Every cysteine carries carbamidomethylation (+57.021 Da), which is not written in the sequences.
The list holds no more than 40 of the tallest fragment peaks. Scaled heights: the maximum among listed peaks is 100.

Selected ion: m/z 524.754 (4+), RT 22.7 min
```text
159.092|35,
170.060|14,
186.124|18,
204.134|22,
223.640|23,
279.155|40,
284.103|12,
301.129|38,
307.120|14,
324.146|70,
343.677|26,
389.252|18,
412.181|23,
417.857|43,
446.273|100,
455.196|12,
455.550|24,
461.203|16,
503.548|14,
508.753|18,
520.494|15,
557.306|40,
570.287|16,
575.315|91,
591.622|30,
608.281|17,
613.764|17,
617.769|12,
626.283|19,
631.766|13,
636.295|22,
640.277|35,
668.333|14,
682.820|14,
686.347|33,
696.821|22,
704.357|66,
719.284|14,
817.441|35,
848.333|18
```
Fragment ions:
| m/z | ion |
|---|---|
| 204.13 | y2 +GK |
| 389.25 | y4 +GK |
| 446.27 | y5 +G |
| 223.64 | y5²⁺ |
| 575.32 | y6 +E |
| 704.36 | y7 +E |
| 817.44 | y8 +L |
| 591.62 | y16³⁺ |
| 324.15 | b2 +WH |
| 461.20 | b3 +H |
| 719.28 | b5 +EE |
| 848.33 | b6 +E |
| 640.28 | b10²⁺ |
| 696.82 | b11²⁺ +L |
| 186.12 | y2-H2O |
| 557.31 | y6-H2O |
| 279.16 | y6-H2O²⁺ |
| 686.35 | y7-H2O |
| 343.68 | y7-H2O²⁺ |
| 631.77 | b10-NH3²⁺ |
| 508.75 | prec-CH4SO⁴⁺ |
| 520.49 | prec-NH3⁴⁺ |
| 159.09 | Imm-W |
Hits: {"WHHEEEKM[+15.9949]GVLEEGGKGK": "very strong, 99%"}
Modifications: oxidation on M8 | Matched intensity: 71% | Taxon: Homo sapiens | Precursor neutral mass: 2094.987 Da | Residues whose order the peaks leave open: W1-H2, K7-V10, G15-K16, G17-K18

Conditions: The sample is from Homo sapiens. The sample: strain: HEK293T; material: cells. The protease here was trypsin. Fragmentation technique: HCD.